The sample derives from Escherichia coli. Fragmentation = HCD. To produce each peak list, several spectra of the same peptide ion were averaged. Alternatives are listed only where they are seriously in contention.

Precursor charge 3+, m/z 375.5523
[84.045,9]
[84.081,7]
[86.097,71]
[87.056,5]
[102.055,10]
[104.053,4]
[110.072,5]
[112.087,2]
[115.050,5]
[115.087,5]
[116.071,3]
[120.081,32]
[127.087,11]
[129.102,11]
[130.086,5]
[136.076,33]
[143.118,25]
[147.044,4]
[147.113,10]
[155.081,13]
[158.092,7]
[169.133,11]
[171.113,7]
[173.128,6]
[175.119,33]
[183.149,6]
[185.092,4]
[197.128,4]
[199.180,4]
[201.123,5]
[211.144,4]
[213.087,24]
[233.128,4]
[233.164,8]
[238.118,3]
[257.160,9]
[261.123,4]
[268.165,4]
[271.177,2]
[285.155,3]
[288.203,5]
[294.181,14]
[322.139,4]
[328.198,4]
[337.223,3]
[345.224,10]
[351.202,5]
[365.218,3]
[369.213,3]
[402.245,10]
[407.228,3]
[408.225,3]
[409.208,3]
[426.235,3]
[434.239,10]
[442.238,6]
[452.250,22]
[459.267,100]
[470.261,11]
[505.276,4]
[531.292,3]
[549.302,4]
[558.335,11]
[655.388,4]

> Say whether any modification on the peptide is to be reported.
No, nothing to report.

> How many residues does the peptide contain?
Peptide length = 12 residues.

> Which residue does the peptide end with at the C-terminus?
Arginine (R)

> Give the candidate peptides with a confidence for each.
GPLTTPVGGGIR, 0.99

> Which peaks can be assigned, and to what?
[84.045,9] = ?
[84.081,7] = ?
[86.097,71] = imm(L/I)
[87.056,5] = internal-GG-CO
[102.055,10] = ?
[104.053,4] = ?
[110.072,5] = ?
[112.087,2] = imm(R-NH3)
[115.050,5] = internal-GG
[115.087,5] = ?
[116.071,3] = ?
[120.081,32] = ?
[127.087,11] = a2
[129.102,11] = ?
[130.086,5] = ?
[136.076,33] = ?
[143.118,25] = internal-GI-CO
[147.044,4] = ?
[147.113,10] = ?
[155.081,13] = b2
[158.092,7] = y1-NH3
[169.133,11] = internal-PV-CO
[171.113,7] = internal-GI
[173.128,6] = ?
[175.119,33] = y1
[183.149,6] = internal-PL-CO
[185.092,4] = ?
[197.128,4] = internal-PV
[199.180,4] = ?
[201.123,5] = ?
[211.144,4] = internal-PL
[213.087,24] = ?
[233.128,4] = ?
[233.164,8] = ?
[238.118,3] = ?
[257.160,9] = ?
[261.123,4] = ?
[268.165,4] = b3
[271.177,2] = y2-NH3
[285.155,3] = internal-GGGI
[288.203,5] = y2
[294.181,14] = ?
[322.139,4] = ?
[328.198,4] = y7++
[337.223,3] = ?
[345.224,10] = y3
[351.202,5] = b4-H2O
[365.218,3] = ?
[369.213,3] = b4
[402.245,10] = y4
[407.228,3] = ?
[408.225,3] = ?
[409.208,3] = ?
[426.235,3] = ?
[434.239,10] = ?
[442.238,6] = y5-NH3
[452.250,22] = b5-H2O
[459.267,100] = y5
[470.261,11] = b5
[505.276,4] = ?
[531.292,3] = ?
[549.302,4] = b6-H2O
[558.335,11] = y6
[655.388,4] = y7

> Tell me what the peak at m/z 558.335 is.
m/z: 558.335 | Ion: y6 | Description: the last 6 residues (VGGGIR), charge 1+

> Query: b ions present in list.
b2, b3, b4 and b5.

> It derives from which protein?
Isocitrate dehydrogenase [NADP] (icd, P08200), residues 101 to 112.

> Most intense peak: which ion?
m/z 459.267 is identified as y5, representing the last 5 residues (GGGIR), charge 1+.